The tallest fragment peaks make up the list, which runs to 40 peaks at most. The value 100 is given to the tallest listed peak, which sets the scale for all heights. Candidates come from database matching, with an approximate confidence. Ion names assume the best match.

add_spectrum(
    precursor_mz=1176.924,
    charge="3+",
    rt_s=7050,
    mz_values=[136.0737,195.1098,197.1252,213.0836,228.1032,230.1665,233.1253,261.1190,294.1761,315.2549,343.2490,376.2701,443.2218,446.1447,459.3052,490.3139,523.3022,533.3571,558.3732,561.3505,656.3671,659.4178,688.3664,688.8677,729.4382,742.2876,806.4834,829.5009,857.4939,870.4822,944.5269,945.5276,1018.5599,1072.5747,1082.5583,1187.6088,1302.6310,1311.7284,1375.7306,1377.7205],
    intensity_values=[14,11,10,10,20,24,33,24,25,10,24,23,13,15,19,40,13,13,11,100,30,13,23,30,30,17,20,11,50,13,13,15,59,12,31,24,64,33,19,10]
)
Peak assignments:
y1 +K(tmt) 376.2701
y2 +M(ox) 523.3022
y5 +FTV 870.4822
y7 +PD 1082.5583
y10 +PPV 1375.7306
y10^2+ 688.3664
b1 +(tmt)-L 343.2490
b2 +F 490.3139
b3 +A 561.3505
b5 +PA 729.4382
b6 +Q 857.4939
b7 +S 944.5269
b8 +Q 1072.5747
b9 +D 1187.6088
b10 +D 1302.6310
y2-CH4SO 459.3052
y3-CH4SO 558.3732
y4-CH4SO 659.4178
y5-CH4SO 806.4834
y7-CH4SO 1018.5599
y10-CH4SO 1311.7284
y10-CH4SO^2+ 656.3671
a1 315.2549
a3 533.3571
a6 829.5009
internal PP 195.1098
internal PV 197.1252
internal DP 213.0836
internal PY-CO 233.1253
internal PY 261.1190
internal PPV 294.1761
internal SQDD 446.1447
Imm-Y 136.0737
intact tag 230.1665
y10^2+ isotope 688.8677
b7 isotope 945.5276
Top candidate: (tmt)-LFAPAQSQDDPYLSIYDPPVPDFTVM(ox)K(tmt)
Match probability: 0.99
Modified residues: a TMT 6/10/11-plex tag on the N-terminus, oxidation on M26 and a TMT 6/10/11-plex tag on K27
Theoretical neutral mass: 3527.7940 Da
Intensity explained: 94%
Backbone bonds with an ion: 14 of 26
Source protein: Mannose-6-phosphate isomerase (Mpi, Q924M7)
Protein positions: 323-349
Neutral mass: 3527.750 Da
Residues the ladder does not order: P4-A5, P11-D17, P18-V20, P21-D22, F23-V25

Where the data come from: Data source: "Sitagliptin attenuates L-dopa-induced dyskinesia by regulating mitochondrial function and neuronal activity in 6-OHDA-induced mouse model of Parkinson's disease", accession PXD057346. The sample originates from Mus musculus. Sample details: run type: fraction series; material: striatum; mixed conditions: vehicle + L-dopa and sitagliptin + L-dopa; fraction: fraction 11. enzyme=trypsin. Mass spectrometer Orbitrap Exploris 240, fragmentation HCD.